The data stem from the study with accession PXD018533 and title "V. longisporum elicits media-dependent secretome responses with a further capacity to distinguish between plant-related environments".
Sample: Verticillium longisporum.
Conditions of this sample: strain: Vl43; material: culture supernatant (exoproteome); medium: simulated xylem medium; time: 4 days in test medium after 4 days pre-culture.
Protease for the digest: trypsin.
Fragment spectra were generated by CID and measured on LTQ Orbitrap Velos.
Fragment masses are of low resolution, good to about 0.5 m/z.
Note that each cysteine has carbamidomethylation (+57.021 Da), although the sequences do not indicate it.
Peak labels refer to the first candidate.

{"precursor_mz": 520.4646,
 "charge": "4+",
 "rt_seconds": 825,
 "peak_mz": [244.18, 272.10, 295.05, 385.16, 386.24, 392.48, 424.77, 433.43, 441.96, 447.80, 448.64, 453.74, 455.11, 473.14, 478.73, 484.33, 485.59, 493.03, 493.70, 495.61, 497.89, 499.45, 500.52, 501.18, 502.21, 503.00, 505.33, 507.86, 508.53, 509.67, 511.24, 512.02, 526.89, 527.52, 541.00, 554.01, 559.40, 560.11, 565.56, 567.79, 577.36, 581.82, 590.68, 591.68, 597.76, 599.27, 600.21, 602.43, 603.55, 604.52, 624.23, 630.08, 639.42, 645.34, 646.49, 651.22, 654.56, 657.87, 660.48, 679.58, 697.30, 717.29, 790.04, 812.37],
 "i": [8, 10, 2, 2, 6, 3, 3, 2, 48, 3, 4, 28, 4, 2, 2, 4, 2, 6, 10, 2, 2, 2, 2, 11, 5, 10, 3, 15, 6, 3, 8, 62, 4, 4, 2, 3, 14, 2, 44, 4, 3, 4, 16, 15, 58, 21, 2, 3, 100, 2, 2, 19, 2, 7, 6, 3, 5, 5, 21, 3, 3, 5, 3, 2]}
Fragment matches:
441.96 → y7 2+
453.74 → y11 3+
565.56 → y14 3+
603.55 → y15 3+
272.10 → b2
501.18 → b4
599.27 → b10 2+
244.18 → a2
590.68 → b10-H2O 2+ or b10-NH3 2+
502.21 → b4 13C
Peptide call: [Gln->pyro-Glu]-QCNDGYSHHDVHNEQQK - confident
Modified residues: cyclisation to pyroglutamate on the N-terminus | Calculated monoisotopic mass: 2077.8297 Da | Mass error: -0.2 ppm | Explained intensity: 44% | Protein match: Uncharacterized protein (BN1708_006457, A0A0G4LF08) | Location: 582-598 | Species: Verticillium longisporum | Neutral mass: 2077.829 Da | Stretches of unproven order: Q1-C2, G5-Y6, S7-D10, V11-K17